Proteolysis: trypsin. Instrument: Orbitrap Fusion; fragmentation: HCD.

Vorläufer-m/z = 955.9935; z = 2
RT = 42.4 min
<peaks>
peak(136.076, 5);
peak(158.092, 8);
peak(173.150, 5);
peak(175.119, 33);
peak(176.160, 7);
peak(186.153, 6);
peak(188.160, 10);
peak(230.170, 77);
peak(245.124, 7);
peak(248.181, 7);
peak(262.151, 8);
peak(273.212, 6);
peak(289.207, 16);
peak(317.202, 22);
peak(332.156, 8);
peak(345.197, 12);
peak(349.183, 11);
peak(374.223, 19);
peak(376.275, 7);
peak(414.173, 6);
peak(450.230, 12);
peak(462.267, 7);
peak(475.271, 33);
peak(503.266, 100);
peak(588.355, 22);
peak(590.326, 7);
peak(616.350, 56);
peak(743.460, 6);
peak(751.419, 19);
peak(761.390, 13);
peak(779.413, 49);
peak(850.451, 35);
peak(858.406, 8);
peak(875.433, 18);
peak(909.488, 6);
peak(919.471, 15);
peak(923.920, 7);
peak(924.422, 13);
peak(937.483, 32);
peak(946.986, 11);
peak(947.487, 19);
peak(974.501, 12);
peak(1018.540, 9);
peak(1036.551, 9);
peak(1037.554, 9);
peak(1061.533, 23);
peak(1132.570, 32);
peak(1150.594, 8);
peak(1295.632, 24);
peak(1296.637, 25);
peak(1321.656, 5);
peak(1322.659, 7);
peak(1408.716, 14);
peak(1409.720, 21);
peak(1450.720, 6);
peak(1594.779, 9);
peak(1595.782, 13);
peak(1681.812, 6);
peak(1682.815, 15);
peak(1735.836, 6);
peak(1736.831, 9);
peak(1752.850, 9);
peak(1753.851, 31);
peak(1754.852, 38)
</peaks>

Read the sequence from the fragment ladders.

The precursor m/z of 955.9935 at charge 2+ translates to a neutral mass of 1909.972 Da.

y ions: C-terminus first, starting mass water plus a proton (19.018):
y1 175.119: +156.101 = R
y2 262.151: +87.032 = S
y3 349.183: +87.032 = S
y4 462.267: +113.084 = L/I
y5 590.326: +128.059 = Q
y7 761.390: +171.064 = possibly G + N (order not shown)
y8 875.433: +114.043 = N
y9 974.501: +99.068 = V
y10 1061.533: +87.032 = S
y11 1132.570: +71.037 = A
y12 1295.632: +163.062 = Y
y13 1408.716: +113.084 = L/I
y? 1594.779: +186.063 = possibly W, or A + D, or E + G (order not shown)
Intact peptide (MH+) less the final y ion: 316.20 = S with the terminal +229.16

b ladder, starting at 1.007 for a proton, read from the N-terminus:
b1 317.202: +316.195 = S with the terminal +229.16
b2 374.223: +57.021 = G
b3 503.266: +129.043 = E
b4 616.350: +113.084 = L/I
b5 779.413: +163.063 = Y
b6 850.451: +71.038 = A
b7 937.483: +87.032 = S
b8 1036.551: +99.068 = V
b9 1150.594: +114.043 = N
b11 1321.656: +171.062 = possibly G + N (order not shown)

Reading, N- to C-terminus: (tmt)-SGELYASVN{171.062}QLSSR (unresolved stretches are given as masses). Leu and Ile weigh the same, so both are written L.

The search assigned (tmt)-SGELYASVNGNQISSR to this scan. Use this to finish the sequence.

171.062: GN, 171.064 by calculation
Calculated mass 1909.970 Da; observed 1909.972 Da.

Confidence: 0.99
Identified fragments: 175.119 y1, 262.151 y2, 349.183 y3, 462.267 y4, 590.326 y5, 761.390 y7, 875.433 y8, 974.501 y9, 1061.533 y10, 1132.570 y11, 1295.632 y12, 1408.716 y13, 1594.779 y15, 317.202 b1, 374.223 b2, 503.266 b3, 616.350 b4, 779.413 b5, 850.451 b6, 937.483 b7, 1036.551 b8, 1150.594 b9, 1321.656 b11, 158.092 y1-NH3, 245.124 y2-NH3, 332.156 y3-NH3, 858.406 y8-NH3, 919.471 b7-H2O, 1018.540 b8-H2O, 289.207 a1, 475.271 a3, 588.355 a4, 751.419 a5, 909.488 a7, 946.986 precursor-H2O++, 947.487 precursor-NH3++, 414.173 int. NGNQ, 136.076 immonium Y, 230.170 cleaved tag, 1037.554 b8 isotope, 1296.637 y12 isotope, 1322.659 b11 isotope, 1409.720 y13 isotope, 1595.782 y15 isotope